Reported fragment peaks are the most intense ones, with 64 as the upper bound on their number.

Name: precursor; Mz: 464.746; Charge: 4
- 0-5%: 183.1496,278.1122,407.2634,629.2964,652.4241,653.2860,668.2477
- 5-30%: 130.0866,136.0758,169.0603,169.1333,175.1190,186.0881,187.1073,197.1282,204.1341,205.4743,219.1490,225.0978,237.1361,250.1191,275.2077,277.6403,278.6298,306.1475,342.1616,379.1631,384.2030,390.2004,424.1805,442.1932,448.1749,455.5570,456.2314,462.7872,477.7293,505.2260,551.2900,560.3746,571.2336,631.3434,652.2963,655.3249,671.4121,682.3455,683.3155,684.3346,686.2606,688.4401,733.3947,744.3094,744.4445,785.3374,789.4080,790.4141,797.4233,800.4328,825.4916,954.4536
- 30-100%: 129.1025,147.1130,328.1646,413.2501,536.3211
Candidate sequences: {"N(-17.03)DTKEDVFVHQTAIKK": "fair"}
Measured neutral mass: 1854.955 Da
Matched peaks: y_1-H2O (129.1025), y_1-NH3 (130.0866), y_1 (147.1130), y_2 (275.2077), internal FVH (384.2030), y_7 2+ (413.2501), b_4-H2O (424.1805), b_4 (442.1932), y_8 2+ (462.7872), y_9 2+ (536.3211), y_5 (560.3746), b_5 (571.2336), b_6-H2O (668.2477), y_6-NH3 (671.4121), b_6 (686.2606), y_6 (688.4401), b_7 (785.3374), y_7 (825.4916)

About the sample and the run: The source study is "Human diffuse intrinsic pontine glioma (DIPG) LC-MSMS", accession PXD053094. Derived from Homo sapiens. Recorded for this sample: material: anti-Flag immunoprecipitate from whole-cell lysate; extract: Flag affinity pull-down, SDS-PAGE gel bands. Protease used: trypsin. Recorded with HCD fragmentation (instrument: Q Exactive HF).